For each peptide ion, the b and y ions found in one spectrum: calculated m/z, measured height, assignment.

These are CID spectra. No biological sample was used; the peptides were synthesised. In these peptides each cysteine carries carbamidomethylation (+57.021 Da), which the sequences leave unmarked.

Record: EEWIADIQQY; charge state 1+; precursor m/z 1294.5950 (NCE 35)
857.404:1.00[b7]  1113.521:0.84[b9]  985.463:0.44[b8]  744.320:0.34[b6]  1036.510:0.25[y8]
737.346:0.16[y6]  558.256:0.10[b4]  850.430:0.09[y7]  666.309:0.08[y5]  438.198:0.07[y3]
629.293:0.06[b5]  551.282:0.05[y4]  445.172:0.04[b3]

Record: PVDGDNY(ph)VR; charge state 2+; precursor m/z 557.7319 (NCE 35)
918.335:1.00[y7]  803.308:0.34[y6]  631.260:0.20[y4]  312.155:0.15[b3]  484.204:0.12[b5]
197.128:0.11[b2]  509.206:0.10[y8++]  1017.404:0.09[y8]  517.217:0.08[y3]  746.287:0.06[y5]
274.187:0.03[y2]  940.345:0.03[b8]  175.119:0.02[y1]  369.177:0.02[b4]  459.671:0.02[y7++]
841.276:0.02[b7]

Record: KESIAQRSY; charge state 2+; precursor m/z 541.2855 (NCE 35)
824.426:1.00[y7]  953.469:0.79[y8]  624.310:0.60[y5]  737.394:0.19[y6]  553.273:0.18[y4]
258.145:0.12[b2]  450.749:0.12[b8++]  425.214:0.09[y3]  407.233:0.08[b7++]  458.261:0.05[b4]
345.177:0.03[b3]  529.298:0.03[b5]  269.113:0.02[y2]  312.659:0.02[y5++]  657.357:0.02[b6]
182.081:0.01[y1]  329.182:0.01[b6++]  813.458:0.01[b7]

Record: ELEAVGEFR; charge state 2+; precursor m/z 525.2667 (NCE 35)
508.251:1.00[y4]  607.320:0.18[y5]  322.187:0.11[y2]  542.282:0.10[b5]  678.357:0.10[y6]
807.400:0.09[y7]  451.230:0.05[y3]  443.214:0.03[b4]  243.134:0.02[b2]  372.177:0.02[b3]
404.203:0.02[y7++]  728.346:0.02[b7]